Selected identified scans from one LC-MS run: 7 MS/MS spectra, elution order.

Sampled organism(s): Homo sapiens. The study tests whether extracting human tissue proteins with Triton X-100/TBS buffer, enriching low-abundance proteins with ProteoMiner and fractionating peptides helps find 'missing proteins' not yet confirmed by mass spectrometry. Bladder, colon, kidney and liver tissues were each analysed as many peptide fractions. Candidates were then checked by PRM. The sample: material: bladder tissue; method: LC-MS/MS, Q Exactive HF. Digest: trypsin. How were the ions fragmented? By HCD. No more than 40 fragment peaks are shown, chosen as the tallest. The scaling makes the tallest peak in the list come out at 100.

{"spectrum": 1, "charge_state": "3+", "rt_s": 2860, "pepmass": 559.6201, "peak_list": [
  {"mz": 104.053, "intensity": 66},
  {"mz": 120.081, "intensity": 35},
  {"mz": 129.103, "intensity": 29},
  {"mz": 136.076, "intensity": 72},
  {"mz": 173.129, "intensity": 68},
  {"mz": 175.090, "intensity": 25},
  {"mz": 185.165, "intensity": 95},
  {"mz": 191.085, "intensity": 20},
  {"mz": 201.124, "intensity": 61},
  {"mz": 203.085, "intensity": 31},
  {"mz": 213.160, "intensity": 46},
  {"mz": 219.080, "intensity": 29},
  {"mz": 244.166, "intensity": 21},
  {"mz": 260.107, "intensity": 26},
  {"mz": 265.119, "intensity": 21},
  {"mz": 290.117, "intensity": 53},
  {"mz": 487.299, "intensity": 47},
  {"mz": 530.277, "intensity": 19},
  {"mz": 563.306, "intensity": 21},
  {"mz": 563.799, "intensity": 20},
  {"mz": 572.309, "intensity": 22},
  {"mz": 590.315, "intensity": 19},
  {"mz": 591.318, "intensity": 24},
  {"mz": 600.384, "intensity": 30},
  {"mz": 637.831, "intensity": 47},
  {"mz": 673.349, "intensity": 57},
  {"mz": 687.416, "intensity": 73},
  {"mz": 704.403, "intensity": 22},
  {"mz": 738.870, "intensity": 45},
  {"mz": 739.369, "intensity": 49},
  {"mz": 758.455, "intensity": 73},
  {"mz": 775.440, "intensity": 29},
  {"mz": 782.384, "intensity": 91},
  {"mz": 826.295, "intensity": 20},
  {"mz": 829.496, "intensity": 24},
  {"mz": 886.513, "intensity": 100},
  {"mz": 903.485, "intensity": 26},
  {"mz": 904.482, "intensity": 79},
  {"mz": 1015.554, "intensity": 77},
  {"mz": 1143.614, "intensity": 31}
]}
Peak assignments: y2 244.166, y4 487.299, y5 600.384, y6 687.416, y7 758.455, y8 829.496, y9 886.513, y10 1015.554, y11 1143.614, y11²⁺ 572.309, y12²⁺ 637.831, y13²⁺ 673.349, y14²⁺ 738.870, y15²⁺ 782.384, b2 201.124, y1-H2O 129.103, y11-H2O²⁺ 563.306, y11-NH3²⁺ 563.799, a2 173.129, int MA-CO 175.090, int SM-CO 191.085, int MA 203.085, int SM 219.080, int MQ 260.107, int SMA 290.117, M immonium 104.053, y14²⁺ iso1 739.369
Call: ISMAMQEGAASLSRPK (confidence 0.99)
Modifications: none; Formula: C69H121N21O23S2; Cleavages seen: 13 of 15

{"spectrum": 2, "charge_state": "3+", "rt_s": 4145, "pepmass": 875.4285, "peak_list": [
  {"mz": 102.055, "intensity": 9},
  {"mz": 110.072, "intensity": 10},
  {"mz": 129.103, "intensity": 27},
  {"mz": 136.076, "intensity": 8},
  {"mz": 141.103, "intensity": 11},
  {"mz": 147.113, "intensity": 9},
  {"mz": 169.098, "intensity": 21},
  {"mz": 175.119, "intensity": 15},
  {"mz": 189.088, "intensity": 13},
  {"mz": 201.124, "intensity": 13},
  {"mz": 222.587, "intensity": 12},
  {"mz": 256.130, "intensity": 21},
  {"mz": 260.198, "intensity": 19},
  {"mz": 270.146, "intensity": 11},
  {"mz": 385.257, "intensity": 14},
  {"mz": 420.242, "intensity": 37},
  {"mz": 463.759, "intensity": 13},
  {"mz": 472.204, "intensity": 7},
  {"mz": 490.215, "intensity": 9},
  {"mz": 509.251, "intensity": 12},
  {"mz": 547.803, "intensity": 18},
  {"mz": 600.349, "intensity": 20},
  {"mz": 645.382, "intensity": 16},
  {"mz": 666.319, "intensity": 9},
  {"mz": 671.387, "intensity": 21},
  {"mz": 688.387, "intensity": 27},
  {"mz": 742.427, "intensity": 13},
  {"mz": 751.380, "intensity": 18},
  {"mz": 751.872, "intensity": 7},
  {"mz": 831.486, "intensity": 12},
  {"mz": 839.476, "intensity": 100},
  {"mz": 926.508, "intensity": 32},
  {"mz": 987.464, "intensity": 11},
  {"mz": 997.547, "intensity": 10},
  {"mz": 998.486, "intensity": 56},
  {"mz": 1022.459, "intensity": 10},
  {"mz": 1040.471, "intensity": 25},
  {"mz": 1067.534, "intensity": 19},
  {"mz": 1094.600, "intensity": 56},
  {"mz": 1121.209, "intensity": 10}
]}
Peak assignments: y1 175.119, y3 385.257, y5 600.349, y6 671.387, y7 742.427, y8 839.476, y8²⁺ 420.242, y9 926.508, y9²⁺ 463.759, y10 997.547, y11 1094.600, y11²⁺ 547.803, y20²⁺ 1067.534, b2 189.088, b5 490.215, b3-H2O 270.146, b5-H2O 472.204, int PA-CO 141.103, int PA 169.098, int TV 201.124, int PAS 256.130, int PPWQ 509.251, int PPWQLE 751.380, E immonium 102.055
Call: STVDSPPWQLESSDPASPAASQPLR via the M+1 peak (confidence 0.90)
Modifications: none; Formula: C113H175N31O41; Cleavages seen: 11 of 24

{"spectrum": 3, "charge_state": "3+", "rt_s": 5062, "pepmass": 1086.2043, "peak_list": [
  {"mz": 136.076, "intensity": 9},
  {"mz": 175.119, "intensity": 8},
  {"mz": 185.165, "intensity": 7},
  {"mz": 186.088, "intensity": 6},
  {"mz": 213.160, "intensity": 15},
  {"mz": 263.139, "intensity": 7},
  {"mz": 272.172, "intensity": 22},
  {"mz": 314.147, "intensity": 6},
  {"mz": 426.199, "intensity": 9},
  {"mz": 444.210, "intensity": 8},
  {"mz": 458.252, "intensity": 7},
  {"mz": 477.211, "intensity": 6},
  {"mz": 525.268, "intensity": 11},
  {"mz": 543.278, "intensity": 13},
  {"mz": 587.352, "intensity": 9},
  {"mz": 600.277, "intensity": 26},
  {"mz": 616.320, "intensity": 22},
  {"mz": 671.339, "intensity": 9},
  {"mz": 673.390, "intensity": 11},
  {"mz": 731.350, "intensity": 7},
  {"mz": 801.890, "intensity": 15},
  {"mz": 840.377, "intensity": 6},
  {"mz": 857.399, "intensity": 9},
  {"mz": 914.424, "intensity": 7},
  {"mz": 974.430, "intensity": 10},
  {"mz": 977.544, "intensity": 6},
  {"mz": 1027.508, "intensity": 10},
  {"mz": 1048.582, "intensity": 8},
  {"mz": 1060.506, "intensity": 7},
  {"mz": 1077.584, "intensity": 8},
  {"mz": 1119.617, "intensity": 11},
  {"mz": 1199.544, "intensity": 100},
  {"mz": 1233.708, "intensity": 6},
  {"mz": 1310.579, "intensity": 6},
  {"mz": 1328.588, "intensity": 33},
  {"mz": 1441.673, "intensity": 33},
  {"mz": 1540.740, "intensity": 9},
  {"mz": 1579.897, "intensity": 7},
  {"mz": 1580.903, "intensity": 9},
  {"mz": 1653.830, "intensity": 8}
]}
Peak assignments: y1 175.119, y2 272.172, y3 458.252, y5 616.320, y6 731.350, y8 974.430, y10 1199.544, y10²⁺ 600.277, y11 1328.588, y12 1441.673, y13 1540.740, y14 1653.830, b4 444.210, b5 543.278, b6 671.339, b8 857.399, b9 914.424, b10 1027.508, y11-H2O 1310.579, b4-H2O 426.199, b5-H2O 525.268, b8-NH3 840.377, int VL-CO 185.165, int QG 186.088, int VL 213.160, int QGQ 314.147, int YQGQ 477.211, Y immonium 136.076
Call: LDNTVQDAGLYQGQVLVIEPQNEDGTWPR via the M+1 peak (confidence 0.90)
Modifications: none; Formula: C142H219N39O49; Cleavages seen: 17 of 28

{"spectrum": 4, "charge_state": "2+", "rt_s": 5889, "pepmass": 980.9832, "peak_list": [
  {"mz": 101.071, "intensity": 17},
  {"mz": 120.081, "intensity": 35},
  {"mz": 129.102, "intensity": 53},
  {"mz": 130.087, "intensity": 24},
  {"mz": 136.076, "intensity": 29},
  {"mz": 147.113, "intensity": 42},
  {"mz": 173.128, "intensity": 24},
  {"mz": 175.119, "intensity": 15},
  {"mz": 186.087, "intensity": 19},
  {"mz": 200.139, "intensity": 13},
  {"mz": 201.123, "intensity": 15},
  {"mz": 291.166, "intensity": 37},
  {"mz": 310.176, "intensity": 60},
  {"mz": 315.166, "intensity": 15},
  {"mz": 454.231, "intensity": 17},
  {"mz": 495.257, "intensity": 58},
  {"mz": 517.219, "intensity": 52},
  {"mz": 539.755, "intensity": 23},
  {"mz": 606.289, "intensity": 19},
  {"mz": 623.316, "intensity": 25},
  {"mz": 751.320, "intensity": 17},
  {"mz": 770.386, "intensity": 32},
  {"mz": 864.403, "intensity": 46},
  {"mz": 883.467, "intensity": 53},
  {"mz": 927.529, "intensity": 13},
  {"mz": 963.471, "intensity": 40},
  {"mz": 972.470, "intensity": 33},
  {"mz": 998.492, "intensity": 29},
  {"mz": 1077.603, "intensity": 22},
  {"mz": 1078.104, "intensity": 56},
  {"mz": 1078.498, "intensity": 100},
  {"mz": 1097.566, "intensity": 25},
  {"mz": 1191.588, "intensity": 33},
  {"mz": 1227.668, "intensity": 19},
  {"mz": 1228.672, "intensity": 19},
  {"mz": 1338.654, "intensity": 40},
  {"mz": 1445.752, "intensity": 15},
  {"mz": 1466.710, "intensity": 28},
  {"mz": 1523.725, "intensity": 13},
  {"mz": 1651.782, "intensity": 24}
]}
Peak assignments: y1 147.113, y2 310.176, y4 495.257, y5 623.316, y6 770.386, y7 883.467, y8 998.492, y9 1097.566, b4 517.219, b6 751.320, b7 864.403, b8 963.471, b9 1078.498, b9²⁺ 539.755, b10 1191.588, b11 1338.654, b12 1466.710, b13 1523.725, b14 1651.782, y1-H2O 129.102, y1-NH3 130.087, y5-NH3 606.289, parent-NH3²⁺ 972.470, int QG 186.087, Q immonium 101.071, F immonium 120.081, Y immonium 136.076
Call: MRNDSFIVDLFQGQYK (confidence 0.99)
Modifications: none; Formula: C88H133N23O26S; Cleavages seen: 11 of 15

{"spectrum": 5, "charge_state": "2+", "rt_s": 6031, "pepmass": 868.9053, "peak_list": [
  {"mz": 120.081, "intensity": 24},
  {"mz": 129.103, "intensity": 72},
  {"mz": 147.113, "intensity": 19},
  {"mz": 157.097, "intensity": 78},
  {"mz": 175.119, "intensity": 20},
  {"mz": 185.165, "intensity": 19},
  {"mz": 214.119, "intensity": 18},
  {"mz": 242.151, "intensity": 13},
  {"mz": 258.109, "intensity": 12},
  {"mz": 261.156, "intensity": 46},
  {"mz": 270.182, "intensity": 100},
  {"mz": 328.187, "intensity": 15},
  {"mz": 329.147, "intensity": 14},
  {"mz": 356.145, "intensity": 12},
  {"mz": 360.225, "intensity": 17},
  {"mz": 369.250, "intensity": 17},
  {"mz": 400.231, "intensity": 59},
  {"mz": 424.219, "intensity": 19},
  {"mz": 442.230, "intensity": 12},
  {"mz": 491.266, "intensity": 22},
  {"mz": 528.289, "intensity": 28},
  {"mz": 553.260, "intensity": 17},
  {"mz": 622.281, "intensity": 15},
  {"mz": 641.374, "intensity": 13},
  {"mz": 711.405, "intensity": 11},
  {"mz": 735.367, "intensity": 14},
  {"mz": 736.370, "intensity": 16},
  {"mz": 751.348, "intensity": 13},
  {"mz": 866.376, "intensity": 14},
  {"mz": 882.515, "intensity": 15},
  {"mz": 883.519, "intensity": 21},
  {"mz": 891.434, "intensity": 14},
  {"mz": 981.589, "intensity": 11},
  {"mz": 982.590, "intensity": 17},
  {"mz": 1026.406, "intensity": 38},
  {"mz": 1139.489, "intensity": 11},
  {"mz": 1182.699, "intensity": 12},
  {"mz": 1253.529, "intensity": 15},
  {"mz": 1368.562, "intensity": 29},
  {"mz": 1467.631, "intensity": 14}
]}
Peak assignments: y1 147.113, y2 261.156, y3 360.225, y4 491.266, y6 751.348, y7 866.376, y8 1026.406, y9 1139.489, y10 1253.529, y11 1368.562, y12 1467.631, b1 157.097, b2 270.182, b3 369.250, b6 711.405, a1 129.103, int VN 214.119, int LVD 328.187, int VDN 329.147, int LVDN 442.230
Call: [+43.0058]-ILVDNLC[+57.0215]DMEMVNK (confidence 0.99)
Modifications: carbamylation on the N-terminus and carbamidomethylation on C7; Formula: C71H121N19O25S3; Cleavages seen: 12 of 13

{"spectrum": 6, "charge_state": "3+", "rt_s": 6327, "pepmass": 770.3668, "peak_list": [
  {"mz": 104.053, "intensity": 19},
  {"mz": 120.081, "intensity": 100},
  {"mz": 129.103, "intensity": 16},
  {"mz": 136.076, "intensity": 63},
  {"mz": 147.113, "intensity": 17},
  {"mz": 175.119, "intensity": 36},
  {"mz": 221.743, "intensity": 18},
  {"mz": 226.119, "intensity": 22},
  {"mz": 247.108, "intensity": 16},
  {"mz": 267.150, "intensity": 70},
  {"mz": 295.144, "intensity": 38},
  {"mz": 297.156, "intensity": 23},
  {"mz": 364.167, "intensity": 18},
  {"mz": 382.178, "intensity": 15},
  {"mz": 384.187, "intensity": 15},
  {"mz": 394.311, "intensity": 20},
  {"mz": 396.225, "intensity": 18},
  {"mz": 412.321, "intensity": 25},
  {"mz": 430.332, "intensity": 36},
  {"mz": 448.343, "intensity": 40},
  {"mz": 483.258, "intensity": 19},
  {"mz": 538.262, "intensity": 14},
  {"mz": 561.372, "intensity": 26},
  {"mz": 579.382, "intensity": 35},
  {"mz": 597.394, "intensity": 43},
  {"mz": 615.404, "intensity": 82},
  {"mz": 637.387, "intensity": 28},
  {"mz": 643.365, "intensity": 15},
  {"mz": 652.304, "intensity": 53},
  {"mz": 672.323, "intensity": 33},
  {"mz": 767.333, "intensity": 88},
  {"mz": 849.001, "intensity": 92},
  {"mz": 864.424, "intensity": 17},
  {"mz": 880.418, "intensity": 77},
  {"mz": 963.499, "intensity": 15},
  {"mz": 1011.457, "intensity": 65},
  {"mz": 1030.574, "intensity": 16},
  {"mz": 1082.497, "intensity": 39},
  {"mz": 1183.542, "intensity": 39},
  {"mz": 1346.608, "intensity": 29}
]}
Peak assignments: y1 175.119, y3²⁺ 226.119, y4 538.262, y5 652.304, y6 767.333, y7 880.418, y8 1011.457, y9 1082.497, y10 1183.542, y11 1346.608, y18³⁺ 672.323, b2 295.144, b3 382.178, b8 864.424, b9 963.499, b3-H2O 364.167, a2 267.150, int PQA 297.156, int SPQA 384.187, int PQAV 396.225, M immonium 104.053, F immonium 120.081, Y immonium 136.076
Call: FFSVSPQAVYTAMLDNSFER (confidence 0.99)
Modifications: none; Formula: C105H153N25O32S; Cleavages seen: 13 of 19

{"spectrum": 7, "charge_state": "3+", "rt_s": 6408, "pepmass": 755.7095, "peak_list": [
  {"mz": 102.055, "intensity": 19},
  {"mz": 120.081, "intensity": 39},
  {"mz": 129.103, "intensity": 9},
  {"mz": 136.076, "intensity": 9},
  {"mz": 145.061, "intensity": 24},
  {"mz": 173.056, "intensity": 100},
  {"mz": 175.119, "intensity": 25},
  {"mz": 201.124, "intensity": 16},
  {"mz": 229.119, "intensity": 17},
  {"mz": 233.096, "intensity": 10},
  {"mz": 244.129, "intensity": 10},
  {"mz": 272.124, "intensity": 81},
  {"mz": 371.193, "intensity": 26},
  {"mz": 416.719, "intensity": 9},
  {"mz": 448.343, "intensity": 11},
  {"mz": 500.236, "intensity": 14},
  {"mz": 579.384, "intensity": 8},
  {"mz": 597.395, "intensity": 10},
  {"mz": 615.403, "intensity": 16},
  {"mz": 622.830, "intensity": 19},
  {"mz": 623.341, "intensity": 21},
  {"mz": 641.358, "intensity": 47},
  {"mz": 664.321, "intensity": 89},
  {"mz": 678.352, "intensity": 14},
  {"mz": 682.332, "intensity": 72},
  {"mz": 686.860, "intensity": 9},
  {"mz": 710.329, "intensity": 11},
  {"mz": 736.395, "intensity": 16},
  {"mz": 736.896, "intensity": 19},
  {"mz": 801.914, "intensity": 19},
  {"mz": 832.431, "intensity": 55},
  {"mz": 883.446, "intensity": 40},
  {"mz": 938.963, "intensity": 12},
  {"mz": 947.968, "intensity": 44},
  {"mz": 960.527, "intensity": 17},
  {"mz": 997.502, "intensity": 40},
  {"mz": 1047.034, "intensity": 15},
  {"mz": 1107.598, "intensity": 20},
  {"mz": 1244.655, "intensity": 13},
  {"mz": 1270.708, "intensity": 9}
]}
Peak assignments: y1 175.119, y7 832.431, y7²⁺ 416.719, y8 960.527, y9 1107.598, y10 1244.655, y10²⁺ 622.830, y11²⁺ 686.860, y12²⁺ 736.395, y13²⁺ 801.914, y14²⁺ 883.446, y15²⁺ 947.968, y16²⁺ 997.502, y17²⁺ 1047.034, b1 173.056, b2 272.124, b3 371.193, b4 500.236, y11-NH3²⁺ 678.352, y15-H2O²⁺ 938.963, a1 145.061, a2 244.129, int VE-CO 201.124, int VE 229.119, E immonium 102.055, F immonium 120.081, Y immonium 136.076, y12²⁺ iso1 736.896
Call: [+43.0058]-EVVEYMVQHFKPQIFGDR (confidence 0.99)
Modifications: carbamylation on the N-terminus; Formula: C103H153N27O29S; Cleavages seen: 12 of 17